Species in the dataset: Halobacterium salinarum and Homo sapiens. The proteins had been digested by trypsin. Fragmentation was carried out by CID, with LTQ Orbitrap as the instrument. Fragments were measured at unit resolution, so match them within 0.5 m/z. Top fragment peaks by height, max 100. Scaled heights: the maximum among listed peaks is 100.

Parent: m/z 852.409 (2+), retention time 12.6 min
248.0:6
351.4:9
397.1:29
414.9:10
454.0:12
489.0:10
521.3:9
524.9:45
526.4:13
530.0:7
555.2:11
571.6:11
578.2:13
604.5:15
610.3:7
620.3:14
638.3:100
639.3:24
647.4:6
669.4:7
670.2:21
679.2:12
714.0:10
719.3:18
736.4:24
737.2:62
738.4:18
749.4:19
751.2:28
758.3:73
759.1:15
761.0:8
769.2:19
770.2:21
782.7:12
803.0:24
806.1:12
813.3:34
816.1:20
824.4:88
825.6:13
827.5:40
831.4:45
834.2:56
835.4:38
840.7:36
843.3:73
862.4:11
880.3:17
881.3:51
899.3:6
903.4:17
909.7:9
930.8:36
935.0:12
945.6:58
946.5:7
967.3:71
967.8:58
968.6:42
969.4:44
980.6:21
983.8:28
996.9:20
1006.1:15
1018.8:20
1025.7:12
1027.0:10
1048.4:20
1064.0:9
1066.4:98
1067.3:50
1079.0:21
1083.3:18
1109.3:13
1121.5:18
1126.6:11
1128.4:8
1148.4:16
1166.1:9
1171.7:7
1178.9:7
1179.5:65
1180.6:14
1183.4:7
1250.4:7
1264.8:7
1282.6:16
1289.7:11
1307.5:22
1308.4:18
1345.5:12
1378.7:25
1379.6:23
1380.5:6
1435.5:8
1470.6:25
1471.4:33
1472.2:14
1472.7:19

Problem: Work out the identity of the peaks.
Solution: 521.3 = y5, 578.2 = y6, 679.2 = y7, 736.4 = y8, 880.3 = y10, 967.3 = y11, 1066.4 = y12, 1179.5 = y13, 1250.4 = y14, 1307.5 = y15, 1378.7 = y16, 758.3 = y17^2+, 397.1 = b4, 454.0 = b5, 638.3 = b7, 737.2 = b8, 824.4 = b9, 881.3 = b10, 1126.6 = b13, 1183.4 = b14, 1470.6 = b17, 1048.4 = y12-H2O, 620.3 = b7-H2O, 669.4 = b16-H2O^2+, 610.3 = a7, 524.9 = b6 or y12-H2O^2+, 719.3 = b8-H2O or y8-NH3, 843.3 = precursor-H2O^2+, 639.3 = b7 13C, 738.4 = b8 13C, 825.6 = b9 13C, 1067.3 = y12 13C, 1180.6 = y13 13C, 1308.4 = y15 13C, 1379.6 = y16 13C

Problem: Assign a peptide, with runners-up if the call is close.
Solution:
1. MGHAGAIVSGSGTGTADSK 0.99

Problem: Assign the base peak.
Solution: m/z 638.3 is identified as b7, representing the first 7 residues (MGHAGAI), charge 1+.